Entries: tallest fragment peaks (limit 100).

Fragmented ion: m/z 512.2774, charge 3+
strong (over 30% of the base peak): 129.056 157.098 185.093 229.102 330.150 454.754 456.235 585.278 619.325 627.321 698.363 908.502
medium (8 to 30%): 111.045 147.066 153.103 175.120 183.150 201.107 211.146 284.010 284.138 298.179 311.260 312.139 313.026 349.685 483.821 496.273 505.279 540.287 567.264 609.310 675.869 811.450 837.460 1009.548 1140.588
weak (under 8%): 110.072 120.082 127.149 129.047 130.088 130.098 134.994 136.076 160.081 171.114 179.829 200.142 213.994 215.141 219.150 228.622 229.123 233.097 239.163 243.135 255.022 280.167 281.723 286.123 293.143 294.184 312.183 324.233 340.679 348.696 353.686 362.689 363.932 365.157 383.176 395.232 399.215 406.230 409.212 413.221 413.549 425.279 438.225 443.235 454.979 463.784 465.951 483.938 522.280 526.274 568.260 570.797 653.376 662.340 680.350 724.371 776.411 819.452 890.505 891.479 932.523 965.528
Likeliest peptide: SPLPMTPILEGSHR (very strong, 99%)
Mods: none; Formula: C67H111N19O20S; Calculated mass: 1533.7973 Da; Mass error: +8.5 ppm; Intensity explained: 83%; Bond coverage: 12 of 13; Taxon: Homo sapiens; Precursor neutral mass: 1533.810 Da; Order not fixed by the main ion series: S1-P2
Ions assigned: [(110.072, "immonium H"), (157.098, "a2"), (175.120, "y1"), (183.150, "PL-28 internal"), (185.093, "b2"), (201.107, "PM-28 internal"), (211.146, "PL internal"), (215.141, "LE-28 internal"), (228.622, "y4^2"), (229.102, "PM internal"), (233.097, "MT internal"), (243.135, "LE internal"), (280.167, "b3-18"), (284.138, "y5-18^2"), (293.143, "y5^2"), (298.179, "b3"), (312.139, "PMT-18 internal"), (312.183, "y2"), (324.233, "PIL internal"), (330.150, "PMT internal"), (340.679, "y6-18^2"), (349.685, "y6^2"), (395.232, "b4"), (399.215, "y3"), (406.230, "y7^2"), (413.221, "y11^3"), (425.279, "TPIL internal"), (438.225, "y4-18"), (443.235, "LPMT internal"), (454.754, "y8^2"), (456.235, "y4"), (496.273, "y9-18^2"), (505.279, "y9^2"), (526.274, "b5"), (540.287, "PLPMT internal"), (567.264, "y5-18"), (570.797, "y10^2"), (585.278, "y5"), (609.310, "b6-18"), (619.325, "y11^2"), (627.321, "b6"), (653.376, "PMTPIL internal"), (675.869, "y12^2"), (680.350, "y6-18"), (698.363, "y6"), (724.371, "b7"), (811.450, "y7"), (819.452, "b8-18"), (837.460, "b8"), (891.479, "y8-17"), (908.502, "y8"), (1009.548, "y9"), (1140.588, "y10")]

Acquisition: The sample is from Homo sapiens. Fragmented using HCD.